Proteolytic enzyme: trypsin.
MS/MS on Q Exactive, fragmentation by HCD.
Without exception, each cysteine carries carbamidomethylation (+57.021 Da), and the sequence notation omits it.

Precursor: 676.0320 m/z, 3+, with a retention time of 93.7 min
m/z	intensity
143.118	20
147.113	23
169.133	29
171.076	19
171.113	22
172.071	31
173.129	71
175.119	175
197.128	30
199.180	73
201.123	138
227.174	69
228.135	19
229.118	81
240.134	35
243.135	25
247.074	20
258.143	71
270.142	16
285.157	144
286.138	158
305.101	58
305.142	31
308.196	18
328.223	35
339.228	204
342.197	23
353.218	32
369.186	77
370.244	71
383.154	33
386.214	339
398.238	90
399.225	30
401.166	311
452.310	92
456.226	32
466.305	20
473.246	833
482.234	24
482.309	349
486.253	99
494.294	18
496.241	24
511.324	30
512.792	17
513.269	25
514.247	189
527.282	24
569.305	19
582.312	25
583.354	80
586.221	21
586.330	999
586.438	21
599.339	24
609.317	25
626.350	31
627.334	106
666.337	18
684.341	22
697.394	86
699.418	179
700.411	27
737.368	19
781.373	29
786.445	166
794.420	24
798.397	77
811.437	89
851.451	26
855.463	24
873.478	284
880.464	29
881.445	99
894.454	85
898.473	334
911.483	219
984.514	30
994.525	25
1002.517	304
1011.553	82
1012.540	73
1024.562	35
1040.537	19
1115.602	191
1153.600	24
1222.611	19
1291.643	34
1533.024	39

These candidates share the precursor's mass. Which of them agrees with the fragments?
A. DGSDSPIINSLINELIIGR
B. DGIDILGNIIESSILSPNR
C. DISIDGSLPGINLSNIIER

B, that is, DGIDILGNIIESSILSPNR. Compare the matched b and y ions: 1 for A, 17 for B and 2 for C.

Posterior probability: 99%
Labelled peaks: 143.118 GI-28 internal, 171.113 GI internal, 172.071 GN internal, 173.129 SI-28 internal, 175.119 y1, 199.180 IL-28 internal, 201.123 SI internal, 227.174 IL internal, 228.135 NI internal, 229.118 ID internal, 243.135 IE internal, 258.143 a3, 285.157 y5-17(2+), 286.138 b3, 369.186 y3-17, 383.154 b4-18, 386.214 y3, 398.238 ILGN internal, 399.225 GIDI internal, 401.166 b4, 473.246 y4, 486.253 a5, 496.241 b5-18, 514.247 b5, 569.305 y5-17, 586.330 y5, 599.339 a6, 609.317 b6-18, 627.334 b6, 666.337 b7-18, 699.418 y6, 781.373 b8-17, 786.445 y7, 798.397 b8, 855.463 y8-18, 873.478 y8, 894.454 b9-17, 911.483 b9, 984.514 y9-18, 1002.517 y9, 1024.562 b10, 1115.602 y10, 1153.600 b11